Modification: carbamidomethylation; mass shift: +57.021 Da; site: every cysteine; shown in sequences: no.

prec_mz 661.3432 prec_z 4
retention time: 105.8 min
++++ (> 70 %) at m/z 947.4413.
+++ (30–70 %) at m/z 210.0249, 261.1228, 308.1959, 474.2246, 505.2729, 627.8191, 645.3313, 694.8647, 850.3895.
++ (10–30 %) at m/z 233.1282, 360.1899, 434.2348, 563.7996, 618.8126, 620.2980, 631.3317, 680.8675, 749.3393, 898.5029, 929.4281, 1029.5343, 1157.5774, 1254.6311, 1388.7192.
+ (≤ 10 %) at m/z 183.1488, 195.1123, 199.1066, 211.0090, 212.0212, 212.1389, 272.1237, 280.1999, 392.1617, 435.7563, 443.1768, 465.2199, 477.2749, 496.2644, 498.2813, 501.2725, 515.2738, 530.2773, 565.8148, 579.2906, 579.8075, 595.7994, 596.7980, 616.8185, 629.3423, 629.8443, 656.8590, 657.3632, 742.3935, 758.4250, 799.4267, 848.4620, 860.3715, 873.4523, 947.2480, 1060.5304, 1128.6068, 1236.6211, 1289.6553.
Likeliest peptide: GVDKKGDVVMPYVPPLPTEDAGTTR (99%)
Mods: none
Calculated mass: 2641.3422 Da
Precursor mass error: +0.6 ppm
Intensity explained: 80%
Bonds covered: 15 of 24
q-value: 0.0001
Protein's organism: Trypanosoma cruzi
Matched peaks:
947.44 → y9
474.22 → y9²⁺
694.86 → b13²⁺
627.82 → y12²⁺
645.33 → b12²⁺
308.20 → int(PPL)
505.27 → y5
850.39 → y8
261.12 → int(PY)
618.81 → y12-H2O²⁺
749.34 → y7
620.30 → y6
1029.53 → b10
233.13 → int(PY-CO)
1388.72 → b13
434.23 → y4
1157.58 → y11
929.43 → y9-H2O
898.50 → b9
563.80 → b11²⁺
1254.63 → y12
360.19 → y3-NH3
199.11 → int(PT)
195.11 → int(PP)
1060.53 → y10
515.27 → b10²⁺
1289.66 → b12
799.43 → b8
443.18 → int(PTED)
1236.62 → y12-H2O
272.12 → b3
392.16 → int(MPY)
465.22 → y9-H2O²⁺
848.46 → b16²⁺
579.29 → y11²⁺

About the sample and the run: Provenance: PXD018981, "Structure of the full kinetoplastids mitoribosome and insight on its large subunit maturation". Organisms in this study: Leishmania tarentolae and Trypanosoma cruzi cruzi. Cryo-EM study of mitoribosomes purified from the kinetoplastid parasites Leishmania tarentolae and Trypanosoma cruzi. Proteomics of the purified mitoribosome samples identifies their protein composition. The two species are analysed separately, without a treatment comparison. Digestion enzyme: trypsin. For these measurements the instrument was Q Exactive.